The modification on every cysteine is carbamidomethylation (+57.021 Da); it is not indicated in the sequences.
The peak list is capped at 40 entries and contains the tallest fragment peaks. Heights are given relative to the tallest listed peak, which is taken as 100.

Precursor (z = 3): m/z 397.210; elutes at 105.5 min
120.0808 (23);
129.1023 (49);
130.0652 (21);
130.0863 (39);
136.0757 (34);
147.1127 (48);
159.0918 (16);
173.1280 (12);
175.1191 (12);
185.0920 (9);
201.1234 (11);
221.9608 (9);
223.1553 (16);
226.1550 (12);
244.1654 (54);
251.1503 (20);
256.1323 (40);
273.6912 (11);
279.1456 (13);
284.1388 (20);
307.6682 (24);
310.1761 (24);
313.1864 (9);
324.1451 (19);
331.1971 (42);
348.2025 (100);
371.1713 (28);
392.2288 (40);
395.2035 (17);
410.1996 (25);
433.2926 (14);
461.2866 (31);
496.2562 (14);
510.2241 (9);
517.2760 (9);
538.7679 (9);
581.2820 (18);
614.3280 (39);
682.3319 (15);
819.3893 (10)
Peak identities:
* 129.1023 = y(1)-H2O
* 147.1127 = y(1)
* 130.0863 = y(1)-NH3
* 136.0757 = Imm-Y
* 410.1996 = y(5)^2
* 310.1761 = y(2)
* 395.2035 = int(SGIH)
* 159.0918 = Imm-W
* 682.3319 = y(4)
* 496.2562 = y(3)
* 173.1280 = a(2)
* 201.1234 = b(2)
* 819.3893 = y(5)
* 538.7679 = y(8)^2
* 510.2241 = int(HWW)
Candidates:
  LSGIHWWYK: 99%
Molecular formula: C60H80N14O12; Calculated mass: 1188.6080 Da; Explained intensity: 34%; Cleavages seen: 7 of 8; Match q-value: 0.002; Measured neutral mass: 1188.608 Da; Residues the ladder does not order: G3-I4

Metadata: Conditions of this sample: organism: human gut microbiota; material: fecal microbes (stool). Protease for the digest: trypsin. Note that the data were acquired on Orbitrap Fusion with HCD fragmentation.